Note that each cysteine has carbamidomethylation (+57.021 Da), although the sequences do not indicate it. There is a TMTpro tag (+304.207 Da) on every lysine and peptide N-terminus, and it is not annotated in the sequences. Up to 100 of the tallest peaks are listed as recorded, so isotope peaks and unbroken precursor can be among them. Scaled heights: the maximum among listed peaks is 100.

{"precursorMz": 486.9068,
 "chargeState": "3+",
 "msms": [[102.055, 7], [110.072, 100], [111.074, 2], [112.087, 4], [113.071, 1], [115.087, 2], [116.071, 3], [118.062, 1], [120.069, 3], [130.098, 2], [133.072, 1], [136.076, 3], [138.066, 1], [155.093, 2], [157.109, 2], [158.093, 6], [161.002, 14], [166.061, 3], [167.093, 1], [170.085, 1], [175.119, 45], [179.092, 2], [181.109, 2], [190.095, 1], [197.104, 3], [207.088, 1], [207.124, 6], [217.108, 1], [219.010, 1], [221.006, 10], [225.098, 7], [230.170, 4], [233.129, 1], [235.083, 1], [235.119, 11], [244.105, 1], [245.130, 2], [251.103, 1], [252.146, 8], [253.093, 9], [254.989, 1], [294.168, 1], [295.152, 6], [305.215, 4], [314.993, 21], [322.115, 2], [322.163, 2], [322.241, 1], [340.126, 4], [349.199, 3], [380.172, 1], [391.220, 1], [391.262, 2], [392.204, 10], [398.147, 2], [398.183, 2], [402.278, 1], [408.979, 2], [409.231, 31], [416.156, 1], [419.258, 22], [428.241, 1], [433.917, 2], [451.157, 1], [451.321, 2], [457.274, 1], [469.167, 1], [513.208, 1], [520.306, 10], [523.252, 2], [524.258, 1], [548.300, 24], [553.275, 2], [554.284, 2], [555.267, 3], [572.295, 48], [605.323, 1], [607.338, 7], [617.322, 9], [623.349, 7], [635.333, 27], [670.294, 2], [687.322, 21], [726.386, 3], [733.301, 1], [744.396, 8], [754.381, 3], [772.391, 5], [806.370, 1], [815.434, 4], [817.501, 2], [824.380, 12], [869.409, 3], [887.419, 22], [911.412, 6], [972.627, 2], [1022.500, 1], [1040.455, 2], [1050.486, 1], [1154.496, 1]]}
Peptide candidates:
* NESHDYPHR: confident, 99%
Modifications: only the fixed ones; Theoretical neutral mass: 1457.6972 Da; Intensity explained: 78%; Observed mass: 1457.699 Da
Fragment annotation: 110.072 immonium H, 572.295 y4, 175.119 y1, 409.231 y3, 635.333 b3, 548.300 b2, 887.419 b5, 419.258 b1, 687.322 y5, 824.380 y6, 235.119 PH internal, 392.204 y3-NH3, 520.306 a2, 617.322 b3-H2O, 253.093 HD internal, 744.396 a4, 225.098 SH internal, 607.338 a3, 102.055 immonium E, 295.152 y2-NH3, 911.412 y7, 207.124 PH-CO internal, 158.093 y1-NH3, 772.391 b4, 340.126 SHD internal, 305.215 intact tag, 112.087 immonium R-NH3, 197.104 SH-CO internal, 869.409 b5-H2O, 555.267 y4-NH3, 754.381 b4-H2O, 136.076 immonium Y, 391.262 a1, 111.074 immonium H iso1, 670.294 y5-NH3, 1040.455 y8, 554.284 y4-H2O, 157.109 y1-H2O, 398.183 YPH internal, 322.115 SHD-H2O internal, 1050.486 b6, 207.088 SH-H2O internal, 416.156 HDY internal, 391.220 y3-H2O, 294.168 y2-H2O, 806.370 y6-H2O, 513.208 HDYP internal, 469.167 ESHD internal

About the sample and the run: Source species: Homo sapiens. Digestion was done with trypsin.